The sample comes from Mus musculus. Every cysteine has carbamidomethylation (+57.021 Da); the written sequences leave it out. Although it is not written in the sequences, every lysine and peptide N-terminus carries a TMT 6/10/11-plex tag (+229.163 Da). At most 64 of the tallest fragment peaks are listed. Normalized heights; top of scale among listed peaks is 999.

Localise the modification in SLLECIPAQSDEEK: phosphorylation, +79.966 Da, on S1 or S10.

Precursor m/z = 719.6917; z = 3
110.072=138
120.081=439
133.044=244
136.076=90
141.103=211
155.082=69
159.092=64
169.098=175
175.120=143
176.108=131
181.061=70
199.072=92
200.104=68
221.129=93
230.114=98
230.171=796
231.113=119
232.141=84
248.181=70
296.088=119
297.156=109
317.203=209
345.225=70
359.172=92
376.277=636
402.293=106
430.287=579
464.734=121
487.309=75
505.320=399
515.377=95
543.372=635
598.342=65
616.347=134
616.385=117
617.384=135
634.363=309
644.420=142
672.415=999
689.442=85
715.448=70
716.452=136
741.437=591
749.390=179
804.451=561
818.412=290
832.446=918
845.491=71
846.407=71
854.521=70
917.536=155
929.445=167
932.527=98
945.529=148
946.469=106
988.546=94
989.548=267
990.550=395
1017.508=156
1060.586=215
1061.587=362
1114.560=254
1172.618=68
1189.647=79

S10 is the site: SLLECIPAQS[Phospho]DEEK. There is a fit between b_3 at 543.372, b_4 at 672.415 and b_5 at 832.446 and S10, and none between b_3 at 543.372, b_4 at 672.415 and b_5 at 832.446 and S1.

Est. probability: 99%
Explained peaks: 133.04 Imm-C(cam) | 141.10 int. PA-CO | 169.10 int. PA | 200.10 int. AQ | 230.17 whole tag | 297.16 int. PAQ | 317.20 b_1 | 376.28 y_1 | 402.29 a_2 | 430.29 b_2 | 487.31 y_2-H2O | 505.32 y_2 | 515.38 a_3 | 543.37 b_3 | 616.35 y_3-H2O | 634.36 y_3 | 644.42 a_4 | 672.42 b_4 | 749.39 y_4 | 804.45 a_5 | 818.41 y_5-H3PO4 | 832.45 b_5 | 917.54 a_6 | 945.53 b_6 | 946.47 y_6-H3PO4 | 1017.51 y_7-H3PO4 | 1114.56 y_8-H3PO4